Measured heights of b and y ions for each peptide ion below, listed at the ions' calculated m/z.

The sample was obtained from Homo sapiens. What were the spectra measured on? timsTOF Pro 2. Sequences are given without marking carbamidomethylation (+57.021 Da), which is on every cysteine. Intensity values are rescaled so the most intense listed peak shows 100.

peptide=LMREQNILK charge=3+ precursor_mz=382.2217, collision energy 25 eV
443.234 [100][b7 2+]  450.767 [81][y7 2+]  772.377 [78][b6]  260.197 [62][y2]  401.233 [54][b3]
244.166 [53][y4 2+]  658.334 [51][b5]  516.287 [46][y8 2+]  373.281 [44][y3]  530.276 [32][b4]
744.425 [29][y6]  386.692 [22][b6 2+]  885.461 [21][b7]  487.324 [13][y4]

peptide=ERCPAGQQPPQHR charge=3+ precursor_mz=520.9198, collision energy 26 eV
634.342 [100][y5]  537.289 [50][y4]  799.352 [29][b7]  614.271 [22][b5]  671.293 [19][b6]
317.675 [17][y5 2+]  927.410 [15][b8]  446.182 [11][b3]  762.401 [11][y6]  400.179 [8][b7 2+]
440.236 [7][y3]  512.735 [4][b9 2+]  464.209 [4][b8 2+]  272.121 [3][b4 2+]  269.148 [3][y4 2+]
307.639 [3][b5 2+]  336.150 [3][b6 2+]  445.733 [2][y7 2+]  286.151 [2][b2]  890.459 [2][y7]
558.289 [2][y10 2+]  947.481 [2][y8]  1018.518 [2][y9]  312.178 [2][y2]  543.234 [2][b4]
474.244 [2][y8 2+]  625.291 [1][b11 2+]  638.304 [1][y11 2+]

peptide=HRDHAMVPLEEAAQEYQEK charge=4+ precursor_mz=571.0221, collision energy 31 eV
847.399 [100][b7]  424.203 [92][b7 2+]  593.793 [77][b10 2+]  696.320 [51][y5]  374.669 [49][b6 2+]
472.730 [42][b8 2+]  658.314 [42][b11 2+]  529.272 [40][b9 2+]  567.277 [40][y4]  748.331 [38][b6]
309.149 [38][b5 2+]  895.416 [37][y7]  824.378 [34][y6]  617.290 [30][b5]  693.833 [23][b12 2+]
546.253 [21][b4]  404.214 [18][y3]  409.194 [17][b3]  273.630 [17][b4 2+]  1057.536 [10][b9]
1186.579 [8][b10]  294.167 [8][b2]  966.453 [7][y8]  276.155 [6][y2]  793.381 [6][b14 2+]
1095.495 [6][y9]  729.351 [6][b13 2+]  717.841 [5][y12 2+]  548.251 [5][y9 2+]  448.211 [4][y7 2+]
868.414 [3][y15 2+]  857.902 [3][b15 2+]  412.693 [3][y6 2+]  1224.538 [2][y10]  1457.695 [2][b13]
944.452 [1][b8]

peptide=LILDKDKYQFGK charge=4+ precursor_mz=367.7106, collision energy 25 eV
507.274 [100][y8 2+]  292.194 [94][b5 2+]  351.203 [86][y3]  385.713 [74][y6 2+]  642.325 [66][y5]
559.316 [62][b9 2+]  479.261 [60][y4]  770.420 [47][y6]  885.446 [43][y7]  1013.541 [35][y8]
1128.568 [24][y9]

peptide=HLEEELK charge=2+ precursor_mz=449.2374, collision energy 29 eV
509.235 [100][b4]  638.278 [83][b5]  760.409 [55][y6]  380.193 [52][b3]  647.325 [46][y5]
518.282 [31][y4]  251.150 [28][b2]  260.197 [26][y2]  389.239 [21][y3]  751.362 [7][b6]

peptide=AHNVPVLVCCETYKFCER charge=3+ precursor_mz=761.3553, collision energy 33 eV
980.460 [100][y15 2+]  1037.481 [81][y16 2+]  832.865 [78][y12 2+]  519.267 [76][b5]  726.789 [76][y10 2+]
422.215 [74][b4]  930.926 [74][y14 2+]  611.261 [69][y4]  690.824 [63][b12 2+]  731.420 [61][b7]
1003.467 [61][y7]  1132.509 [55][y8]  902.419 [52][y6]  618.336 [46][b6]  304.162 [45][y2]
464.192 [45][y3]  323.146 [42][b3]  415.748 [42][b8 2+]  776.323 [35][y11 2+]  739.356 [27][y5]
830.488 [19][b8]  1452.570 [12][y10]

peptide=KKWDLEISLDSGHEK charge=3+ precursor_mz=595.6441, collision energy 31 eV
872.411 [100][y8]  672.295 [82][y6]  800.430 [66][b6]  557.268 [46][y5]  785.379 [34][y7]
558.303 [26][b4]  985.495 [21][y9]  671.388 [21][b5]  413.214 [15][y3]  500.777 [14][b8 2+]
470.236 [13][y4]  400.719 [12][b6 2+]  457.261 [12][b7 2+]  436.709 [12][y8 2+]  1000.546 [10][b8]
336.197 [9][b5 2+]  493.251 [9][y9 2+]  393.193 [8][y7 2+]  913.514 [7][b7]  828.915 [7][y14 2+]
279.138 [7][y5 2+]  443.277 [6][b3]  279.655 [5][b4 2+]  671.828 [4][y12 2+]  557.772 [4][y10 2+]
614.832 [4][b10 2+]  276.155 [4][y2]  764.868 [3][y13 2+]  1113.630 [3][b9]  1315.689 [3][b11]
336.651 [3][y6 2+]  614.314 [3][y11 2+]  257.197 [2][b2]  1227.622 [2][y11]  755.388 [2][b13 2+]
1372.711 [2][b12]  819.910 [2][b14 2+]  1114.537 [2][y10]  1228.657 [2][b10]  1342.649 [1][y12]

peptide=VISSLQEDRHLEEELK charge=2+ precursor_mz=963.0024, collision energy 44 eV
628.366 [100][b6]  757.409 [77][b7]  872.436 [67][b8]  389.239 [66][y3]  647.325 [63][y5]
518.282 [57][y4]  387.224 [56][b4]  1028.537 [54][b9]  1165.596 [51][b10]  500.308 [46][b5]
760.409 [42][y6]  1278.680 [42][b11]  1168.596 [38][y9]  1665.808 [34][b14]  1536.765 [33][b13]
1053.569 [28][y8]  1407.723 [19][b12]  897.468 [15][y7]  1297.638 [7][y10]

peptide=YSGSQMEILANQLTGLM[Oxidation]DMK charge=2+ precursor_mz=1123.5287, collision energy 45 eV
924.453 [100][y8]  654.255 [85][b6]  1237.592 [57][y11]  896.382 [55][b8]  393.180 [50][y3]
710.321 [49][y6]  653.300 [43][y5]  783.298 [40][b7]  811.369 [40][y7]  1009.466 [37][b9]
1592.802 [37][y14]  540.216 [36][y4]  523.215 [35][b5]  1350.676 [33][y12]  278.153 [29][y2]
1052.511 [23][y9]  1166.554 [19][y10]